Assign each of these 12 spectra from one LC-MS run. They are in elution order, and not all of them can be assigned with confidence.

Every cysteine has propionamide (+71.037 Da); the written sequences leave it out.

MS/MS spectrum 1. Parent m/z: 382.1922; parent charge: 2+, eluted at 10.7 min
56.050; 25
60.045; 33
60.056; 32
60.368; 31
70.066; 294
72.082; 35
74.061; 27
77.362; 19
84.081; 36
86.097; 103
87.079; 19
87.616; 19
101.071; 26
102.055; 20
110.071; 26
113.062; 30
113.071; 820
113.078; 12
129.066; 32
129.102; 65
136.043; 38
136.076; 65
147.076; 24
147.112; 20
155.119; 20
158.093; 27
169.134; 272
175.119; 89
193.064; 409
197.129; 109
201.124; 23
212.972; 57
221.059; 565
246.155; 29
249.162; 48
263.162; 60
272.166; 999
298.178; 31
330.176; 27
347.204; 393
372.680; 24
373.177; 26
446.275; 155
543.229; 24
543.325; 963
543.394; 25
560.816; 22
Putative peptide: MADVTAR
Probability correct: 70%
Close rivals: none of these (30%)
Labelled peaks: immonium V at 72.082, immonium T at 74.061, y1-NH3 at 158.093, y1 at 175.119, y2 at 246.155, y3-NH3 at 330.176, y3 at 347.204, y4 at 446.275

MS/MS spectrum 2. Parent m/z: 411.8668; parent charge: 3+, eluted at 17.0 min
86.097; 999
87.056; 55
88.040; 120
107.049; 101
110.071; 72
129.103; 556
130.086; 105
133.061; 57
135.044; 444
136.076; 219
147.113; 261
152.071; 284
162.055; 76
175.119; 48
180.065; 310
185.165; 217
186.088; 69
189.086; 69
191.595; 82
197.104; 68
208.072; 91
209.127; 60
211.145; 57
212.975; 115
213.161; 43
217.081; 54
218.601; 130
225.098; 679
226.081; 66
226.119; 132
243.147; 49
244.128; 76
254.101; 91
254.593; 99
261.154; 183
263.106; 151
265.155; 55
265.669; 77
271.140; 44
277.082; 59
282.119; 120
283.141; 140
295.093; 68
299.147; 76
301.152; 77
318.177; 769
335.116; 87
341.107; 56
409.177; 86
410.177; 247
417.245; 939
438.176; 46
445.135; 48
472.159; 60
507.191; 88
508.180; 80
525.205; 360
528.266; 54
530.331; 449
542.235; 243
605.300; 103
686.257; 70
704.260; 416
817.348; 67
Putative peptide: not identified

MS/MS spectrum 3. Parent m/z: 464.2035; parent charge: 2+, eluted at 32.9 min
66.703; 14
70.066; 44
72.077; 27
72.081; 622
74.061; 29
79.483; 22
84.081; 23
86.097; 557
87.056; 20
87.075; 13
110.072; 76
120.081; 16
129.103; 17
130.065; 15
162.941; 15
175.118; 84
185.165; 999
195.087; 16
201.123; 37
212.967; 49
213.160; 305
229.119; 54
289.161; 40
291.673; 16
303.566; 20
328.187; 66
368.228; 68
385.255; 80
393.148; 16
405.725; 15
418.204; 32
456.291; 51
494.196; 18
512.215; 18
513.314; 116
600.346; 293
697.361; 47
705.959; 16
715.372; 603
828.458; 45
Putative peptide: not identified
Seems to contain ions of: VLDSGAPIR (2+), giving y1 at 175.118, b2 at 213.160, b3 at 328.187, y3 at 385.255, y4 at 456.291, y5 at 513.314, y6 at 600.346, y7 at 715.372, y8 at 828.458

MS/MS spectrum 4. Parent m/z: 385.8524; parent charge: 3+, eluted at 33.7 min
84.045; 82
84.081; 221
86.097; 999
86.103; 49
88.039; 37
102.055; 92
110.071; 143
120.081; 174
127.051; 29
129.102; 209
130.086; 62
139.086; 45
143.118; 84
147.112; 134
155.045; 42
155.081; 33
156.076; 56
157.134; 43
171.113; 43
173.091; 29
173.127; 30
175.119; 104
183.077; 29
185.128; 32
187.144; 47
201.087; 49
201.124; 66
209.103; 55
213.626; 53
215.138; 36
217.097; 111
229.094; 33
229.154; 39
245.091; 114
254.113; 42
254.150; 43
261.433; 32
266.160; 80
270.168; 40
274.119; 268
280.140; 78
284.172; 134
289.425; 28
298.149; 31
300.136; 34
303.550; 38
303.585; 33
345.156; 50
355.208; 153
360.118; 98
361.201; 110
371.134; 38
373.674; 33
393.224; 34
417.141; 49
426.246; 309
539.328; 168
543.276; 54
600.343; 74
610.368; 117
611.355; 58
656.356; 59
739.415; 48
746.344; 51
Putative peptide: none found

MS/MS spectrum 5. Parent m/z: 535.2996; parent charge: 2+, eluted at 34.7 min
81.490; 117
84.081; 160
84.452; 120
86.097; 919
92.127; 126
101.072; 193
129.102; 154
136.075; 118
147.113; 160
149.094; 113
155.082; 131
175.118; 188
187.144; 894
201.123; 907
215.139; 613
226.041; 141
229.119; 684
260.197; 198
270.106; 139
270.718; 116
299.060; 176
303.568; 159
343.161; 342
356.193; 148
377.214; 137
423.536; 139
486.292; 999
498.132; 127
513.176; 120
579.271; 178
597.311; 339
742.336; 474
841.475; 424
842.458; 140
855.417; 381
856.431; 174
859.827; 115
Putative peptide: VENLQPEIK
Probability correct: 70%
Close rivals: none of these (30%)
Labelled peaks: immonium K-NH3 at 84.081, immonium L/I at 86.097, immonium Q at 101.072, y1-H2O at 129.102, y1 at 147.113, a2 at 201.123, b2 at 229.119, y2 at 260.197, b3 at 343.161, int. NLQ at 356.193, y4 at 486.292, y7 at 841.475

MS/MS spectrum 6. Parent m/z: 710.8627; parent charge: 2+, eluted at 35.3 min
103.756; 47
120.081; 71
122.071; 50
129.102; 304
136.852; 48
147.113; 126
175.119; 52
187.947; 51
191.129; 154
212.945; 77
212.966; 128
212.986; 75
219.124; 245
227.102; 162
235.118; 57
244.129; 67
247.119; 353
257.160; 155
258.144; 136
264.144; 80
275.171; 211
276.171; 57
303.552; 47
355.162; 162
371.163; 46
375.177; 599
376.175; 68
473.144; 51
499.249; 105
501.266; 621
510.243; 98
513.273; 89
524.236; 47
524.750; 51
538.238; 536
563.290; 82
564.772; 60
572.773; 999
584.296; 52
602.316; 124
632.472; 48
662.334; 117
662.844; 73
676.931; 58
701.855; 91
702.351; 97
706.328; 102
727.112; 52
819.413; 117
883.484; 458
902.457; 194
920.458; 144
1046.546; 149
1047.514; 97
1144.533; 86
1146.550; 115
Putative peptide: no confident match

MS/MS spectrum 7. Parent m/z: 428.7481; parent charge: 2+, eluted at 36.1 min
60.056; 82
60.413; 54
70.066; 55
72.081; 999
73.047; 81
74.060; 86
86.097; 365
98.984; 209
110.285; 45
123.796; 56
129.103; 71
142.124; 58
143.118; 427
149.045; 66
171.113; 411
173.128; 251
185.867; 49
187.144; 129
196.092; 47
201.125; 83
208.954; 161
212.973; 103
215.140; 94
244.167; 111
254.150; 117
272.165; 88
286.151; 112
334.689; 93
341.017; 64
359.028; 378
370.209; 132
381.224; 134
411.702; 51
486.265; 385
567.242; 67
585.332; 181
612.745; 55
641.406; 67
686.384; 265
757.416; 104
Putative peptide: not identified

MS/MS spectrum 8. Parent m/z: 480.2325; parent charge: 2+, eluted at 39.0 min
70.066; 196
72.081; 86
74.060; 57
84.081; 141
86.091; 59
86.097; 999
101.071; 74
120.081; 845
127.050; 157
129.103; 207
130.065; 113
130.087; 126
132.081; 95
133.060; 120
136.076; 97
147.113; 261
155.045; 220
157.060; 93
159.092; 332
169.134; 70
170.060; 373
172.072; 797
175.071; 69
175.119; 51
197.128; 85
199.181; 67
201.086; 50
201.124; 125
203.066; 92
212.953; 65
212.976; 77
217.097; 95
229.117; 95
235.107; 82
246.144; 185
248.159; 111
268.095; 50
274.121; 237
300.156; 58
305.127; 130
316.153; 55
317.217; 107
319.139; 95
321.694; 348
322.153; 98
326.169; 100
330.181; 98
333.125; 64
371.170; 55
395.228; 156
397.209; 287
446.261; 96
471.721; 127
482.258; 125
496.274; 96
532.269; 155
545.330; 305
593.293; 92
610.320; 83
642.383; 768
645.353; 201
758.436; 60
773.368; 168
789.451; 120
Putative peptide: WYQSFTK
Probability correct: 98%
Close rivals: n/a
Precursor error: -4.6 ppm
Labelled peaks: immonium T at 74.060, immonium K-NH3 at 84.081, immonium Q at 101.071, immonium F at 120.081, y1-H2O at 129.103, y1-NH3 at 130.087, immonium Y at 136.076, y1 at 147.113, immonium W at 159.092, y2 at 248.159, a2 at 322.153, y3 at 395.228, precursor-NH3 2+ at 471.721, y4 at 482.258, y5-NH3 at 593.293, y5 at 610.320

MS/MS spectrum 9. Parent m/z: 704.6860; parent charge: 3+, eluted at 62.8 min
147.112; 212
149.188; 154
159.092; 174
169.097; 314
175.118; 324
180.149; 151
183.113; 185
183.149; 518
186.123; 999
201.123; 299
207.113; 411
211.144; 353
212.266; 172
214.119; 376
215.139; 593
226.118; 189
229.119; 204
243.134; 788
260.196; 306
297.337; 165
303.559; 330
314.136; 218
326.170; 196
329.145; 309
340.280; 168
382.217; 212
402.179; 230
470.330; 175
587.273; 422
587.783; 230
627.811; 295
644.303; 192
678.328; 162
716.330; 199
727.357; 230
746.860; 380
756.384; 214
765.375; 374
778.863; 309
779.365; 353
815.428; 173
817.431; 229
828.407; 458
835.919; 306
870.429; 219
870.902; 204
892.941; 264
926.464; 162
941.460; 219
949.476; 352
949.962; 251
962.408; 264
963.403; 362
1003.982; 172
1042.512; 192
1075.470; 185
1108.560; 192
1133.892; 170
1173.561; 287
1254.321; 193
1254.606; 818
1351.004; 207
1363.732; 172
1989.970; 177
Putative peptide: LEICNLTPDTLTSDSYKK
Probability correct: 85%
Close rivals: none of these (15%)
Precursor error: -4.5 ppm
Labelled peaks: y1 at 147.112, a2 at 215.139, b2 at 243.134, int. ICN at 402.179, y11 2+ at 627.811, b5 at 644.303, y12 2+ at 678.328, y6 at 727.357, y7 at 828.407, y16-H2O 2+ at 926.464, y11 at 1254.606

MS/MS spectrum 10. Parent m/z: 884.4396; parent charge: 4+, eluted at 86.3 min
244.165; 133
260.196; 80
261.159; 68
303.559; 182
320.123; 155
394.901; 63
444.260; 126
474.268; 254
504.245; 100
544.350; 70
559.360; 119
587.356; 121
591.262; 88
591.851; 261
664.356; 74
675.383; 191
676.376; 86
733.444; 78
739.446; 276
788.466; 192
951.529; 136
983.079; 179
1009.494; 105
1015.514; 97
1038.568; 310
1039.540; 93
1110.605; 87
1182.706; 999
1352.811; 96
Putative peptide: GDFLASLENDIKPAFGTNQEDYASYIMNGIIK
Probability correct: 90%
Close rivals: n/a
Precursor error: +7.6 ppm
Labelled peaks: y2 at 260.196, b3 at 320.123, int. KPAF at 444.260, b5 at 504.245, y6 at 675.383, y7 at 788.466, y8 at 951.529, y9 at 1038.568

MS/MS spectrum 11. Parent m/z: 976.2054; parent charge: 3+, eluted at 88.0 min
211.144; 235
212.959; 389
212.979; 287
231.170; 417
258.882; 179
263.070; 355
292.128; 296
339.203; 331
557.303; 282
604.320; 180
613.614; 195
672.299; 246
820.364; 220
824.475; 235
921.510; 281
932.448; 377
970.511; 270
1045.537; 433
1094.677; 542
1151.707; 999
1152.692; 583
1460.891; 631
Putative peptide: unidentified

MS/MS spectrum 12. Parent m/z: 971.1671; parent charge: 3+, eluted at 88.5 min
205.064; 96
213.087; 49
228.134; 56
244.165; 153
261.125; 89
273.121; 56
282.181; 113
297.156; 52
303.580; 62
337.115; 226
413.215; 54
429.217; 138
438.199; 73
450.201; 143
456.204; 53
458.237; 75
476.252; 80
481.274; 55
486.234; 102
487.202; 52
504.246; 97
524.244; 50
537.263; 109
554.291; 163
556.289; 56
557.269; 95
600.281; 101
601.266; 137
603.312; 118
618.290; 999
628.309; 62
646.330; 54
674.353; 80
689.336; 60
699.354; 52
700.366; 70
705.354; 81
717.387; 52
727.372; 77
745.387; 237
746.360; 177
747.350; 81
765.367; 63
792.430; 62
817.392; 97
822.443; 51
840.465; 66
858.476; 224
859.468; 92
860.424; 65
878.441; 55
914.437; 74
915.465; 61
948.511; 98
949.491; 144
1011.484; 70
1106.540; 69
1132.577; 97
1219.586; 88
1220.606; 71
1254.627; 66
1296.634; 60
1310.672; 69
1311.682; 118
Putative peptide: none found

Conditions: Organism: Bos taurus. The proteins underwent trypsin digestion. Tandem mass spectra were obtained on Q Exactive HF.